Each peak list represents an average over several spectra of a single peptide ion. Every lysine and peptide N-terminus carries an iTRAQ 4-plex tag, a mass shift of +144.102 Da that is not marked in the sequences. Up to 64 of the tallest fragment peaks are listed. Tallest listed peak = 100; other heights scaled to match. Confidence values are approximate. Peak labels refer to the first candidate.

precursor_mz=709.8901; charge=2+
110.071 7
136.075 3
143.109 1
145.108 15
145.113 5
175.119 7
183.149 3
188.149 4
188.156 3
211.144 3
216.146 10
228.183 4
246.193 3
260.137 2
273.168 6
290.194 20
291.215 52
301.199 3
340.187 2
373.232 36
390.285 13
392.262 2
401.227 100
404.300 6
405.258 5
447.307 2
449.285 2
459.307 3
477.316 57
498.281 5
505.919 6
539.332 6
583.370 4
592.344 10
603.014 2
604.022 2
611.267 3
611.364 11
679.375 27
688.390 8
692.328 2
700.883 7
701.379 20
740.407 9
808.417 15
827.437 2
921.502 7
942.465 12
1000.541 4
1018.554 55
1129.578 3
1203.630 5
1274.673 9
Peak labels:
401.227,b(3)
477.316,y(3)
1018.554,y(8)
291.215,y(1)
373.232,a(3)
679.375,y(5)
701.379,p-NH3++
808.417,y(6)
145.108,intact tag
390.285,y(2)
942.465,b(8)
611.364,b(5)
592.344,y(4)
216.146,b(1)
740.407,b(6)
700.883,p-H2O++
921.502,y(7)
273.168,b(2)
1203.630,y(10)
498.281,b(4)
583.370,a(5)
1000.541,y(8)-H2O
211.144,internal-PL
183.149,internal-PL-CO
1129.578,y(9)-NH3
459.307,y(3)-H2O
827.437,b(7)
340.187,y(5)++
Matches:
* AGQPLESDSVK (99%)
Modifications: only the fixed ones | Share of listed intensity explained: 81% | Backbone bonds with an ion: 10 of 10 | Residues whose order the peaks leave open: none

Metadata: Sample: Plasmodium falciparum. Fragmentation type: HCD.